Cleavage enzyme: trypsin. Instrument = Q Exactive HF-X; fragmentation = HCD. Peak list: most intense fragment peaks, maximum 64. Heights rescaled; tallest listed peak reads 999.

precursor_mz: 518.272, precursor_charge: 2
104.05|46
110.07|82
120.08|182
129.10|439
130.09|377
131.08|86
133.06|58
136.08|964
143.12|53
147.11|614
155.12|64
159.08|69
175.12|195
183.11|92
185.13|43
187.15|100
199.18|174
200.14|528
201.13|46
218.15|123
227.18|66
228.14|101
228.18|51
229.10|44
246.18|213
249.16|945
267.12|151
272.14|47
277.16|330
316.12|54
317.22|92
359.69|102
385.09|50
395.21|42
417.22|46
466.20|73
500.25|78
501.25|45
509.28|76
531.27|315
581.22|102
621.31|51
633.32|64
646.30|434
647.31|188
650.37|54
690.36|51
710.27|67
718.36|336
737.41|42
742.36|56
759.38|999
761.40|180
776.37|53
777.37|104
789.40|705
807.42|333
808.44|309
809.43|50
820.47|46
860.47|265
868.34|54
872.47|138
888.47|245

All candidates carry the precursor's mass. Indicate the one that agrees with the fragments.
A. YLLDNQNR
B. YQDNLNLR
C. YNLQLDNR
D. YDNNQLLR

A. In terms of matched b and y ions, the counts are 7 for A, 2 for B, 2 for C and 2 for D.

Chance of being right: 99%
Interpreted peaks: 136.08 -> immonium Y | 175.12 -> y1 | 249.16 -> a2 | 272.14 -> y2-17 | 277.16 -> b2 | 417.22 -> y3 | 531.27 -> y4 | 646.30 -> y5 | 742.36 -> y6-17 | 759.38 -> y6 | 872.47 -> y7
Another precursor seems to contribute: RDEVFAAVK (2+), giving 147.11 -> y1 | 246.18 -> y2 | 317.22 -> y3 | 500.25 -> b4 | 718.36 -> b6 | 789.40 -> b7 | 888.47 -> b8